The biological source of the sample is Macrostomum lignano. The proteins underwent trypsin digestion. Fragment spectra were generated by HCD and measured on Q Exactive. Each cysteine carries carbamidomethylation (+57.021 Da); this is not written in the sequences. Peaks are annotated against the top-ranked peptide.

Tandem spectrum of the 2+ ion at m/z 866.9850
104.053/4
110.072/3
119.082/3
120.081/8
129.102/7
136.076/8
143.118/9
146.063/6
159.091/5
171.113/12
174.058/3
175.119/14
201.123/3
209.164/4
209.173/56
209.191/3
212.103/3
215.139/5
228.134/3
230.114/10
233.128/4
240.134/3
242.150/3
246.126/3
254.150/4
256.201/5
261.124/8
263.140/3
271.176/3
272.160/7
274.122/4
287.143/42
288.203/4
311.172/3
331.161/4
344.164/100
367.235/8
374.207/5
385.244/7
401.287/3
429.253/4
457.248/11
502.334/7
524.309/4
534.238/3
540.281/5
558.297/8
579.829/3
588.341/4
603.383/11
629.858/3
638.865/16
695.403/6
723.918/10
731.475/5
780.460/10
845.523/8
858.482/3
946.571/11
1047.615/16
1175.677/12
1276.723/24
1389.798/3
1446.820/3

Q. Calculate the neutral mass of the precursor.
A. Computed: 1731.955 Da. Method: (m/z − 1.00728) × 2.

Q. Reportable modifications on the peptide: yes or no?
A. Yes, the peptide carries acetylation on the N-terminus.

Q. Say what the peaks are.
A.
175.119 → y1+ +R
288.203 → y2+ +L
401.287 → y3+ +L
502.334 → y4+ +T
603.383 → y5+ +T
731.475 → y6+ +K
845.523 → y7+ +N
946.571 → y8+ +T
1047.615 → y9+ +T
524.309 → y9++
1175.677 → y10+ +Q
588.341 → y10++
1276.723 → y11+ +T
638.865 → y11++
1389.798 → y12+ +I
695.403 → y12++
1446.820 → y13+ +G
723.918 → y13++
780.460 → y14++ +L
174.058 → b1+ +[Acetyl]-M
287.143 → b2+ +L
344.164 → b3+ +G
457.248 → b4+ +I
558.297 → b5+ +T
271.176 → y2-NH3+
579.829 → y10-NH3++
629.858 → y11-H2O++
540.281 → b5-H2O+
146.063 → a1+
429.253 → a4+
143.118 → internal-LG-CO
171.113 → internal-LG
212.103 → internal-TQ-H2O
215.139 → internal-IT
230.114 → internal-TQ
254.150 → internal-GIT-H2O
272.160 → internal-GIT
331.161 → internal-TQT
385.244 → internal-LGIT
104.053 → imm. M

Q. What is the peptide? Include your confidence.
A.
  [Acetyl]-MLGITQTTNKTTLLR, 99%

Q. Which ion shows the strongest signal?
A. At m/z 344.164: b3+, corresponding to the first 3 residues (MLG), charge 1+.